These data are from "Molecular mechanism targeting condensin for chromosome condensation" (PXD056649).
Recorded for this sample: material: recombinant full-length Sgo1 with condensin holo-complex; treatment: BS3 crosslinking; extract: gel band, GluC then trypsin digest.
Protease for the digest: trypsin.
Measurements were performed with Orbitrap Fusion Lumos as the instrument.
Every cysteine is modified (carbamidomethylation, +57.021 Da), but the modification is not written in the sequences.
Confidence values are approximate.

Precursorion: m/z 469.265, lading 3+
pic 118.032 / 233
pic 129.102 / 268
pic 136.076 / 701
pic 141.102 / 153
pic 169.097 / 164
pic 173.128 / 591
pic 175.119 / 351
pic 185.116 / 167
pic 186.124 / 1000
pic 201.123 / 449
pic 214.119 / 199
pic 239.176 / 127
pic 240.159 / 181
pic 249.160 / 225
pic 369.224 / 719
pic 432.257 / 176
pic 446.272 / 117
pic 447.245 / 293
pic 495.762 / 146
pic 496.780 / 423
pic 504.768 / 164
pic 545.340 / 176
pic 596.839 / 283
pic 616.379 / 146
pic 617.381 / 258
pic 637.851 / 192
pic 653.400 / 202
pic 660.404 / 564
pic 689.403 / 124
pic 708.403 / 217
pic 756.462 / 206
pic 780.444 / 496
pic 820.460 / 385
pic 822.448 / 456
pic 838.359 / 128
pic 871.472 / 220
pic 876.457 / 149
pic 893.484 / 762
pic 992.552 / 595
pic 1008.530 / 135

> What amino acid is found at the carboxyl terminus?
Arginine, i.e. R.

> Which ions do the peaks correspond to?
imm. Y	136.08
int. SI-28	173.13
y1	175.12
a2	186.12
int. SI	201.12
b2	214.12
y3	432.26
y7(2+)	447.25
y8(2+)	496.78
y4	545.34
y10(2+)	596.84
y5	708.40
y6	822.45
y7-17	876.46
y7	893.48
y8	992.55

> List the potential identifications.
NVSIVANYIKER, secure